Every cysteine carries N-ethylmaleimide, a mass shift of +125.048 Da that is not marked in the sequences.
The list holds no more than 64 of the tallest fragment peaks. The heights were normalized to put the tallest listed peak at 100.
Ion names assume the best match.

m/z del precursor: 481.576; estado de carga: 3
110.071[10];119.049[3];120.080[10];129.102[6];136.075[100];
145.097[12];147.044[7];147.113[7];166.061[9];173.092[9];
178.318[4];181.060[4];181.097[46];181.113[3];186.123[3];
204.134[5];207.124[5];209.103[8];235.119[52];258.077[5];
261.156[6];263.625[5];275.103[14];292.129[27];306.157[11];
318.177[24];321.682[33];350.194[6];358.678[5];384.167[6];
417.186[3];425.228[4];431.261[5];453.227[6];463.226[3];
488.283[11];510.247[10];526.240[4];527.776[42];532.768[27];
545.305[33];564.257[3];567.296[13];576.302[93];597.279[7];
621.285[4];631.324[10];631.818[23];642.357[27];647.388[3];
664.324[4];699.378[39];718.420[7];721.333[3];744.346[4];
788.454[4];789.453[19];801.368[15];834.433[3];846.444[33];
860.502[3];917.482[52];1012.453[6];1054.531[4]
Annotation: y1 +K = 147.11, y2 +G = 204.13, y3 +G = 261.16, y4 +G = 318.18, y5 +I = 431.26, y6 +G = 488.28, y7 +G = 545.31, y8 +P = 642.36, y8^2+ = 321.68, y9 +G = 699.38, y9^2+ = 350.19, y10 +F = 846.44, y11 +A = 917.48, y12^2+ +H = 527.78, y13^2+ +P = 576.30, b2 +YQ = 292.13, b4 +PH = 526.24, b4^2+ = 263.63, b5 +A = 597.28, b6 +F = 744.35, b7 +G = 801.37, y1-H2O = 129.10, y2-H2O = 186.12, y14-NH3^2+ = 631.82, b2-NH3 = 275.10, PH-CO internal = 207.12, HA internal = 209.10, PH internal = 235.12, PHA internal = 306.16, PHAF internal = 453.23, PHAFG internal = 510.25, Imm-H = 110.07, Imm-F = 120.08, Imm-Y = 136.08
Peptide call: YQPHAFGPGGIGGGK
ID confidence: firm, 99%
Not ruled out: -
Elemental formula: C66H95N19O18
Monoisotopic mass: 1441.7102 Da
Share of listed intensity explained: 76%
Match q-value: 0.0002

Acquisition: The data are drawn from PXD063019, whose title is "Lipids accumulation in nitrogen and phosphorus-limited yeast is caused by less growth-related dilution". Species in the dataset: Yarrowia lipolytica and Rhodotorula toruloides. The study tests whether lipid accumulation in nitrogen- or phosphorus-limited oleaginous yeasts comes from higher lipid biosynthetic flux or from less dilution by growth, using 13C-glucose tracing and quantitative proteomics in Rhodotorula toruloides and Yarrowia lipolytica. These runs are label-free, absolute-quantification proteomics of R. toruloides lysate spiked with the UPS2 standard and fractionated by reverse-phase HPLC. The sample: strain: IFO0880; material: cells; method: label-free data-dependent acquisition, Orbitrap Fusion Lumos. Digestion enzyme: trypsin. Fragmentation method: HCD.